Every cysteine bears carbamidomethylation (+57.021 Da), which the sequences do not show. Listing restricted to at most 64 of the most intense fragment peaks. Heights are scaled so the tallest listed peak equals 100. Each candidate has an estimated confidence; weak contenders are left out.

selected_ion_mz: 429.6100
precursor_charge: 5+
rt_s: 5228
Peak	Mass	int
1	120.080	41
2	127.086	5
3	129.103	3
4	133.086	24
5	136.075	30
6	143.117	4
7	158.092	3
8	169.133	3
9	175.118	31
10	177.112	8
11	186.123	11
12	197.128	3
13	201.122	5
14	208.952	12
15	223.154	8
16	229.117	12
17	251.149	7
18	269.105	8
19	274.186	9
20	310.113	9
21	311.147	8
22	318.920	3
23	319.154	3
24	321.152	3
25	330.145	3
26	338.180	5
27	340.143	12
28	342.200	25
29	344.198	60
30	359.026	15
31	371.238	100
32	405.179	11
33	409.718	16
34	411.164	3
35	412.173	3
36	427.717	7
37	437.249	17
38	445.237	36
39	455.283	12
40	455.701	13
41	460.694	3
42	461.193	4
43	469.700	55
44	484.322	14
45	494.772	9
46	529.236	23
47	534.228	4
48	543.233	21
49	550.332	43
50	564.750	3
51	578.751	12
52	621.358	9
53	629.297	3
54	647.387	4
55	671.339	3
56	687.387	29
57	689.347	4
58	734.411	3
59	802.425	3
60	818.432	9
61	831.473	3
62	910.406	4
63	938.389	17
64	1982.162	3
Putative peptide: DGHLDRDEFAVAMHLVYR
Probability: 99%
Alternatives: -
Mods: none
Monoisotopic mass: 2143.0269 Da
Precursor mass error: -6.2 ppm
Explained intensity: 59%
Bonds covered: 12 of 17
Protein: Epidermal growth factor receptor substrate 15-like 1 (EPS15L1, Q9UBC2)
Residues: 176-193
Protein's organism: Homo sapiens
Precursor neutral mass: 2143.014 Da
Residues whose order the peaks leave open: D1-H3, L4-D7
Peak labels:
| m/z | ion |
|---|---|
| 175.118 | y1 |
| 338.180 | y2 |
| 437.249 | y3 |
| 550.332 | y4 |
| 687.387 | y5 |
| 344.198 | y5++ |
| 818.432 | y6 |
| 409.718 | y6++ |
| 445.237 | y7++ |
| 494.772 | y8++ |
| 310.113 | b3 |
| 405.179 | b7++ |
| 938.389 | b8 |
| 469.700 | b8++ |
| 543.233 | b9++ |
| 578.751 | b10++ |
| 158.092 | y1-NH3 |
| 321.152 | y2-NH3 |
| 460.694 | b8-H2O++ |
| 534.228 | b9-H2O++ |
| 201.122 | internal LD-CO |
| 223.154 | internal HL-CO |
| 229.117 | internal LD |
| 251.149 | internal HL |
| 269.105 | internal MH |
| 340.143 | internal AMH |
| 120.080 | F immonium |
| 136.075 | Y immonium |

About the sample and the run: Species: Homo sapiens. Conditions of this sample: run type: fraction series; strain: HEK293; material: cells; dose: 1 mg peptide; fraction: 03. The peptides come from proteins digested with trypsin. For these spectra the fragmentation method was HCD.